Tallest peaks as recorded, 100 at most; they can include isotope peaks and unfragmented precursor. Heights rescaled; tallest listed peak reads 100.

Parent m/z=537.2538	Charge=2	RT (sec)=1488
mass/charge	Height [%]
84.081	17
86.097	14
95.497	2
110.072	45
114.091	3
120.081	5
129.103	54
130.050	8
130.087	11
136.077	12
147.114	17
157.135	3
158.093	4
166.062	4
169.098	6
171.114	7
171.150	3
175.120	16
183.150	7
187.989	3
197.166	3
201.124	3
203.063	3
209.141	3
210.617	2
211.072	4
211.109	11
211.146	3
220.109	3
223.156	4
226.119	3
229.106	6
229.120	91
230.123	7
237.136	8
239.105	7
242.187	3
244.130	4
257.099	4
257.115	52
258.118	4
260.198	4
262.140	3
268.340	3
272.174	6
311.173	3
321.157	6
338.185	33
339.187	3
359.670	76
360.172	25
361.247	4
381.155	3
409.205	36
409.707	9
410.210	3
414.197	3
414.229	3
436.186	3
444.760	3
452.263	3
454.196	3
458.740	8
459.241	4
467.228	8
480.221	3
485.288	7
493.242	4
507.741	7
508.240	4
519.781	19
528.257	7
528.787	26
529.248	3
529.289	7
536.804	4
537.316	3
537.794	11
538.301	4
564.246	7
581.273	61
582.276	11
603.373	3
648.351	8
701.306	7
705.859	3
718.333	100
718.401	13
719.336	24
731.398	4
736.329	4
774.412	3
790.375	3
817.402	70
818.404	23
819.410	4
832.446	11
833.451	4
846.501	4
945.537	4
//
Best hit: [Acetyl]-DVVHNEYR
Est. probability: 75%
Alternatives: none
Fragment ions: {"110.072": "Imm-H", "130.050": "a1", "136.077": "Imm-Y", "158.093": "y1-NH3", "175.120": "y1", "209.141": "internal-VH-CO", "229.120": "a2", "230.123": "a2+i", "237.136": "internal-VH", "239.105": "b2-H2O", "257.115": "b2", "258.118": "b2+i", "321.157": "y2-NH3", "338.185": "y2", "339.187": "y2+i", "359.670": "y5²⁺", "360.172": "y5²⁺+i", "381.155": "internal-HNE", "409.205": "y6²⁺", "409.707": "y6²⁺+i", "410.210": "y6²⁺+2i", "458.740": "y7²⁺", "459.241": "y7²⁺+i", "467.228": "y3", "480.221": "internal-VHNE", "493.242": "b4", "528.257": "parent-H2O²⁺", "564.246": "y4-NH3", "581.273": "y4", "582.276": "y4+i", "701.306": "y5-NH3", "718.333": "y5", "719.336": "y5+i", "736.329": "b6", "817.402": "y6", "818.404": "y6+i", "819.410": "y6+2i"}

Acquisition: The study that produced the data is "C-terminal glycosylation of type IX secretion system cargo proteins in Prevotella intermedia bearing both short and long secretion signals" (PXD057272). The sample originates from Prevotella intermedia ATCC 25611 = DSM 20706. Recorded for this sample: strain: ATCC 25611; medium: brain-heart infusion and tryptic soy broth with hemin, vitamin K and cysteine; time: 24 h growth. Digestion protease: trypsin. Note that the instrument was Orbitrap Fusion Lumos.